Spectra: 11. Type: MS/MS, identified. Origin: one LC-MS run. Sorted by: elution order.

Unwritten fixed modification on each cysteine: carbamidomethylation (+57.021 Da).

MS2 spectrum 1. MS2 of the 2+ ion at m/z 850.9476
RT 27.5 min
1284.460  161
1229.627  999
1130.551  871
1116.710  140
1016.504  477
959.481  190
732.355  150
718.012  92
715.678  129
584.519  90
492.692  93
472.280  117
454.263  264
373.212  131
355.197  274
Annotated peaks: y7 732.36, y10 959.48, y11 1016.50, y12 1130.55, y13 1229.63, b4 373.21, b5 472.28, b4-H2O 355.20, b5-H2O 454.26
Top candidate: VTATVVNGGGLSTGENPK, 90%
Modified residues: none; Formula: C71H121N21O27

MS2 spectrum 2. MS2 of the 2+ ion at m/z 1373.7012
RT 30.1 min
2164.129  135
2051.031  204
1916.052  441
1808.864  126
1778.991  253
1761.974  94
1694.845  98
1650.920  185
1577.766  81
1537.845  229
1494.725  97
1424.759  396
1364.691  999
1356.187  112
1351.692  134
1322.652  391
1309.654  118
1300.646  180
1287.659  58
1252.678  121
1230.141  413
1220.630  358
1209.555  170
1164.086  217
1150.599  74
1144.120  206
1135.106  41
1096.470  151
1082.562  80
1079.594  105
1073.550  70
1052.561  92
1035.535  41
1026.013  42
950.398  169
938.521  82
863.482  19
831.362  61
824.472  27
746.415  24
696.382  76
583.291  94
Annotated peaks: y4 583.29, y5 696.38, y6 824.47, y8 938.52, y9 1052.56, y11 1252.68, y13 1424.76, y14 1537.85, y15 1650.92, y16 1778.99, y17 1916.05, y20++ 1079.59, y21++ 1144.12, y23++ 1230.14, y24++ 1287.66, b9 831.36, b11 1096.47, b12 1209.56, b13 1322.65, b15 1494.73, b17 1694.85, b18 1808.86, b21 2051.03, b21++ 1026.01, b22 2164.13, b22++ 1082.56, b23++ 1164.09, b24++ 1220.63, b25++ 1300.65, y9-NH3 1035.54, y16-NH3 1761.97, y21-H2O++ 1135.11, b10-H2O 950.40, b16-H2O 1577.77, b22-H2O++ 1073.55, p-H2O++ 1364.69
Top candidate: TADGDEGGKHQLITATVNGGKLYICK, 99%
Modified residues: only the fixed ones; Formula: C117H192N34O40S

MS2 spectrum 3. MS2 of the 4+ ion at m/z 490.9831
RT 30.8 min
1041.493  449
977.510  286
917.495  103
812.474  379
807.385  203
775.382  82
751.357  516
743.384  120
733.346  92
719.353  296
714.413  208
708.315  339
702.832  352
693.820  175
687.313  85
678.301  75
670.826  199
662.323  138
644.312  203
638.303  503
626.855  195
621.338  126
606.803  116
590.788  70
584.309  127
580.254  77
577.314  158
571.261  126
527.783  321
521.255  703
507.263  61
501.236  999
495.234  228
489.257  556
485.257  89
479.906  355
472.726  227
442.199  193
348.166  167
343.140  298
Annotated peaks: y4 571.26, y5 708.32, y6 807.39, y7++ 472.73, y8 1041.49, y8++ 521.26, y10++ 638.30, y11++ 702.83, y12++ 751.36, y12+++ 501.24, y6-CH4SO 743.38, y8-CH4SO++ 489.26, y11-CH4SO++ 670.83, y11-H2O++ 693.82, y12-CH4SO++ 719.35, b3-H2O 343.14
Top candidate: SWSVPESFPHVHNYM(ox)K, 99%
Modified residues: oxidation on M15; Formula: C90H125N23O25S

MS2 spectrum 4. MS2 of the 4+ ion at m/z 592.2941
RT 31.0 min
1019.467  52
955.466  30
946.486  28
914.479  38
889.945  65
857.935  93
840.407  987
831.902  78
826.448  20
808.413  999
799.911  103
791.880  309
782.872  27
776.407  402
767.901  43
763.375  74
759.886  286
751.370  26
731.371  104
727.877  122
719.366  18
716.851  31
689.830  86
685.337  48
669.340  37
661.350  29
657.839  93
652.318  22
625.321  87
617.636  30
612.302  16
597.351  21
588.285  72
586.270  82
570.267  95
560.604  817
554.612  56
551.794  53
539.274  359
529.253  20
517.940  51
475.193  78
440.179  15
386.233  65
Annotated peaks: y6 661.35, y10++ 551.79, y11++ 625.32, y12++ 689.83, y13++ 763.38, y14++ 791.88, y15++ 840.41, y15+++ 560.60, y16++ 889.95, y17++ 946.49, b5 475.19, b6 588.29, y6-CH4SO 597.35, y8-H2O 914.48, y12-CH4SO++ 657.84, y13-CH4SO++ 731.37, y14-CH4SO++ 759.89, y14-H2O++ 782.87, y15-CH4SO++ 808.41, y15-NH3++ 831.90, b6-H2O 570.27, b7-H2O 669.34
Top candidate: MGTNALVPGFEM(ox)GIRDM(ox)KPGGR, 90%
Modified residues: oxidation on M12 and oxidation on M17; Formula: C99H164N30O31S3

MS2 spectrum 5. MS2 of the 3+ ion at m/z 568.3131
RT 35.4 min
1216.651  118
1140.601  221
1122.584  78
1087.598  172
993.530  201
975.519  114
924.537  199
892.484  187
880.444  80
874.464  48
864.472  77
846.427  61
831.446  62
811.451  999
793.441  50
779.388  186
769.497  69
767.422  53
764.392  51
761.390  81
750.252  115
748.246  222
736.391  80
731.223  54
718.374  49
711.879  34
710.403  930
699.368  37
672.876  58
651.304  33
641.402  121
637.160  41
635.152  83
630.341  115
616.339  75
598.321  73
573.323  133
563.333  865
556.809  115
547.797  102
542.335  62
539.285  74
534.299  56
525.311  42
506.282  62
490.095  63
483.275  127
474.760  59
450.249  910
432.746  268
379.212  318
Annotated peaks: y3 379.21, y4 450.25, y5 563.33, y6 710.40, y7 811.45, y8 924.54, y9 1087.60, y10 1216.65, y11++ 672.88, b5 616.34, b7 892.48, b8 993.53, b9 1140.60, y7-H2O 793.44, b5-H2O 598.32, b6-H2O 761.39, b8-H2O 975.52, b9-H2O 1122.58, int. KEYL 534.30
Top candidate: KTEKEYLTFLAGFR, 99%
Modified residues: none; Formula: C80H123N19O22

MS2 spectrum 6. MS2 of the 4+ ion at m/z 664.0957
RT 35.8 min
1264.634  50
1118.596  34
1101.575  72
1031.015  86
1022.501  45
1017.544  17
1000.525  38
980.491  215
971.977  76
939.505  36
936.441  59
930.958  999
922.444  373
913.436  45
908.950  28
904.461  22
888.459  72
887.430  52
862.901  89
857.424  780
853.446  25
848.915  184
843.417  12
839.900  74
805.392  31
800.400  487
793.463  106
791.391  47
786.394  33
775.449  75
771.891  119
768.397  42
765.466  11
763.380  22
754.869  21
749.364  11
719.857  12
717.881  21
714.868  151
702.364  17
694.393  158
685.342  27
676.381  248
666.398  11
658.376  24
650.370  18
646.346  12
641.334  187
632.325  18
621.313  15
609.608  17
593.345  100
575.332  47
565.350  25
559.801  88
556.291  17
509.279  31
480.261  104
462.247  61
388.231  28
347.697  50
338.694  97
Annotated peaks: y6 702.36, y8 904.46, y9 1017.54, y9++ 509.28, y10 1118.60, y10++ 559.80, y11++ 641.33, y12++ 714.87, y13++ 771.89, y14++ 800.40, y15++ 857.42, y16++ 930.96, y17++ 980.49, y18++ 1031.02, b5 480.26, b6 593.35, b7 694.39, b7++ 347.70, b8 793.46, b14++ 768.40, y6-NH3 685.34, y7-NH3 786.39, y8-NH3 887.43, y9-NH3 1000.53, y10-NH3 1101.58, y11-NH3 1264.63, y11-H2O++ 632.33, y13-NH3++ 763.38, y14-H2O++ 791.39, y15-NH3++ 848.92, y16-NH3++ 922.44, y17-NH3++ 971.98, y18-NH3++ 1022.50, b5-H2O 462.25, b6-H2O 575.33, b7-H2O 676.38, b7-H2O++ 338.69, b8-H2O 775.45, b8-H2O++ 388.23, a6 565.35, a7 666.40, a8 765.47
Top candidate: HALGTITVFNGNFYTLTTGANERR, 99%
Modified residues: none; Formula: C117H181N35O36

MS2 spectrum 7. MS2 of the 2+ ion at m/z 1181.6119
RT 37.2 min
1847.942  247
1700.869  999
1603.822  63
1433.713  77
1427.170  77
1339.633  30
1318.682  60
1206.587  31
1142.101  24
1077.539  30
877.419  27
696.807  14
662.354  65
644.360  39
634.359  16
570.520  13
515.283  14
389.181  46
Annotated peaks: y8 877.42, y10 1077.54, y12 1318.68, y13 1433.71, y15 1603.82, y16 1700.87, y17 1847.94, b5 515.28, b6 662.35, a6 634.36
Top candidate: GLSEKFPGIDQITVGENFSPAR, 90%
Modified residues: none; Formula: C105H164N28O34

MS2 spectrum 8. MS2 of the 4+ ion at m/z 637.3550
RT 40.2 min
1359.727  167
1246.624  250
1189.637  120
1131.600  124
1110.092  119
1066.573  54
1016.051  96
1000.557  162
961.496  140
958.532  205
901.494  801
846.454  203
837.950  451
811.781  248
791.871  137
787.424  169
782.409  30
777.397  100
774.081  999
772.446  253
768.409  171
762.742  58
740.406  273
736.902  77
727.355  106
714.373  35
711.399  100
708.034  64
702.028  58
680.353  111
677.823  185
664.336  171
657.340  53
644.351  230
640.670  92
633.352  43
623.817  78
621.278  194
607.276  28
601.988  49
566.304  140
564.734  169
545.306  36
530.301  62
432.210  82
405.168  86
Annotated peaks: y4 530.30, y5 644.35, y6 772.45, y7 901.49, y8 1000.56, y9 1131.60, y9++ 566.30, y10 1246.62, y10++ 623.82, y11 1359.73, y11++ 680.35, y12++ 736.90, y13++ 787.42, y14++ 837.95, y16++ 958.53, y17++ 1016.05, y18++ 1066.57, y19++ 1110.09, y19+++ 740.41, y20+++ 774.08, y21+++ 811.78
Top candidate: LLTSTDIKTTLLDMVEKNQINR, 99%
Modified residues: none; Formula: C109H192N30O37S

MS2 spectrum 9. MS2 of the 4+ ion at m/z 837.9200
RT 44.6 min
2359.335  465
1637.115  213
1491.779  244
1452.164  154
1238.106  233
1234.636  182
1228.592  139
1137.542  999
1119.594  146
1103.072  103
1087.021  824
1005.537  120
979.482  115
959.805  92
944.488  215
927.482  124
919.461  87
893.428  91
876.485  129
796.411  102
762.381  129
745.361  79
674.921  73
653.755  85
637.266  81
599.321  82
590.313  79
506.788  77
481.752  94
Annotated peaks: y7 876.49, y8 1005.54, y13++ 796.41, y18++ 1087.02, y19++ 1137.54, b6 599.32, b7 762.38, b7-NH3 745.36, b9-H2O 944.49, b22-NH3++ 1228.59
Top candidate: QALQSAYLSLTSESDYTEKDLENLQNLFK, 90%
Modified residues: none; Formula: C147H230N36O53

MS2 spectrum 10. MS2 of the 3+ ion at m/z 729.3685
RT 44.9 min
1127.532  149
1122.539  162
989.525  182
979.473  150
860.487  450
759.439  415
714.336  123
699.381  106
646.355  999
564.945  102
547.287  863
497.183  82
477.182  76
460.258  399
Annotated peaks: y4 460.26, y5 547.29, y6 646.36, y7 759.44, y8 860.49, y9 989.53, b9 979.47, b13++ 714.34, b4-H2O 477.18
Top candidate: MESFGKVEAFAETLVSGLDR, 90%
Modified residues: none; Formula: C96H152N24O32S

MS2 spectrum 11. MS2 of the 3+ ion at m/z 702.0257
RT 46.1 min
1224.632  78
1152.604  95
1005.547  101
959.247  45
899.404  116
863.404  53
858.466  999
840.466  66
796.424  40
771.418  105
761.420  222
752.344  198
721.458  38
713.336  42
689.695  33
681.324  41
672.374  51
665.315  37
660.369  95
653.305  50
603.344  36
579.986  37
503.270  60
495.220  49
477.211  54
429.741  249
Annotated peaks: y6 603.34, y7 660.37, y8 761.42, y9 858.47, y9++ 429.74, y10 1005.55, y10++ 503.27, y11 1152.60, y9-H2O 840.47, b7-H2O 863.40, int. PYSFWA 752.34
Top candidate: SIPYSFWAFFPTGNLTGAK, 90%
Modified residues: none; Formula: C103H142N22O26

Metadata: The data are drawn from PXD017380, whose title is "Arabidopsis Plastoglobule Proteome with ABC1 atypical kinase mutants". Organism: Arabidopsis thaliana. Sample details: strain: Col-0; time: 2.5 weeks growth; medium: soil, 16 hour photoperiod. Cleavage enzyme: trypsin. The instrument in this experiment was Q Exactive.